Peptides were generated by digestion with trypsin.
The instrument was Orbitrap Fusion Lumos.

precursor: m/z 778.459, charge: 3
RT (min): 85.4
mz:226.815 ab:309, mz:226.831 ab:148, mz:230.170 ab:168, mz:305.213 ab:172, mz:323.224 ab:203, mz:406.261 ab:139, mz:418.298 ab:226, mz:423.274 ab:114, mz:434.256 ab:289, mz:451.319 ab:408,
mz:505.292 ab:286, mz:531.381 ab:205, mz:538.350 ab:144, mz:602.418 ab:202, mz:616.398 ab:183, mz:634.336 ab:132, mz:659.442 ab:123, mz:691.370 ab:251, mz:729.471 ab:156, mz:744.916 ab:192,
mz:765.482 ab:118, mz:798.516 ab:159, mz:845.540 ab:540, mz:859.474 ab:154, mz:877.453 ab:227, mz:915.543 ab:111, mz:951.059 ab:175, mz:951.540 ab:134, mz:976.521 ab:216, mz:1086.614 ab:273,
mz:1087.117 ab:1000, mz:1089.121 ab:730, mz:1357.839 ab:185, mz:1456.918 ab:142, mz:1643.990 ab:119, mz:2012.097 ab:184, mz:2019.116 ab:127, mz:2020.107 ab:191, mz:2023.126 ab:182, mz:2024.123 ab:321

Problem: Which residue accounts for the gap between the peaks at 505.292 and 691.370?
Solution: The gap amounts to 186.078; the matching residue is tryptophan (W) at residue mass 186.079.

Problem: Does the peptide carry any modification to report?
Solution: Yes, report a TMTpro tag on the N-terminus and a TMTpro tag on K15.

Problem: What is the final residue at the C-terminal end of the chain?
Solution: K, lysine.

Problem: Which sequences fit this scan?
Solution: [TMTpro]-EAWWVLTAARPPISK[TMTpro], confident, 99%

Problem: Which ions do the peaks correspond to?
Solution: 305.213 whole tag, 406.261 a1, 423.274 y5++, 434.256 b1, 451.319 y1, 505.292 b2, 538.350 y2, 691.370 b3, 744.916 b10++, 845.540 y5, 877.453 b4, 976.521 b5, 1357.839 y10, 1456.918 y11

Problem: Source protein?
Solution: Lipoprotein (Bd1804, Q6MM41), residues 67 to 81.

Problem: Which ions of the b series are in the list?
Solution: b1, b2, b3, b4, b5 and b10.